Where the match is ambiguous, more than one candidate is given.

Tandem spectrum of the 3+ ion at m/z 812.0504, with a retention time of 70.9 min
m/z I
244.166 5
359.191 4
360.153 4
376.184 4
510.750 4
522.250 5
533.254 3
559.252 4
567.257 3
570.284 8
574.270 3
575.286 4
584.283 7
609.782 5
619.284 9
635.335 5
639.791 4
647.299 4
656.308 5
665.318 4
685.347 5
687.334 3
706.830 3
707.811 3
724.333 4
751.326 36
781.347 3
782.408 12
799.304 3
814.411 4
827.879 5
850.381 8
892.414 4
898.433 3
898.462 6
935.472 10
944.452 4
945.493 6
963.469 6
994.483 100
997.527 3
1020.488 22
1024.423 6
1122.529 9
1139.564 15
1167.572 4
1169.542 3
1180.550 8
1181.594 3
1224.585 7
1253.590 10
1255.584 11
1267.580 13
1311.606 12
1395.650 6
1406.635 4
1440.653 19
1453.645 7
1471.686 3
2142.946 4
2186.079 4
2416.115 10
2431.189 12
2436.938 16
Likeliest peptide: FKQQASC(cam)LGFSGEPDFLYDPK [99%]
Chemical formula: C111H160N26O34S
Calculated monoisotopic mass: 2433.1311 Da
Matched intensity: 63%
Cleavages seen: 12 of 20
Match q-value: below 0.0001
Measured neutral mass: 2433.129 Da
Ion assignments: y2 244.166, y3 359.191, int(PDF) 360.153, int(DFL) 376.184, b9²⁺ 510.750, y4 522.250, b10-H2O²⁺ 575.286, b10²⁺ 584.283, b11-NH3²⁺ 619.284, y5 635.335, b12-H2O²⁺ 647.299, b12²⁺ 656.308, int(PDFLYD) 751.326, y6 782.408, b7 850.381, a8 935.472, b8 963.469, y8 994.483, b9 1020.488, a10 1139.564, b10 1167.572, y10 1180.550, y11 1267.580, b12 1311.606, b13 1440.653, y13-H2O 1453.645, y13 1471.686

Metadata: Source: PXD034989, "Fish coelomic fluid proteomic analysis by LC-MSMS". Proteolysis was carried out with trypsin. Analysis was carried out on timsTOF Pro.